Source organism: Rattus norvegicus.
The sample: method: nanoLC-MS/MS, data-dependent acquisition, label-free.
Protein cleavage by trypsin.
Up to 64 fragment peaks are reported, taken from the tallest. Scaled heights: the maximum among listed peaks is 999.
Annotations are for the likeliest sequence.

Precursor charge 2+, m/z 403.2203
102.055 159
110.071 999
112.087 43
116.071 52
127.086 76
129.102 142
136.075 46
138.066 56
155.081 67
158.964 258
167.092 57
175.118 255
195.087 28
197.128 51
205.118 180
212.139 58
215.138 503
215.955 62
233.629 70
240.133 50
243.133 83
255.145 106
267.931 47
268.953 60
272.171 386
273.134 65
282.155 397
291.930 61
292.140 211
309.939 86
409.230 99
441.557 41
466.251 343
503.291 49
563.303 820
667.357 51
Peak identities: imm. H (110.071); y5 (563.303); a2 (215.138); y5(2+) (282.155); y2 (272.171); y4 (466.251); y1 (175.118); internal PGH (292.140); imm. E (102.055); y2-17 (255.145); y3 (409.230); b2 (243.133); internal PG-28 (127.086); y4(2+) (233.629); internal PG (155.081); internal GH-28 (167.092); imm. R-17 (112.087); internal GH (195.087)
Call: LEPGHPR
Assignment confidence: 0.99
PTMs: none
Mass error: +2.2 ppm
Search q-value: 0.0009
Order not fixed by the main ion series: L1-E2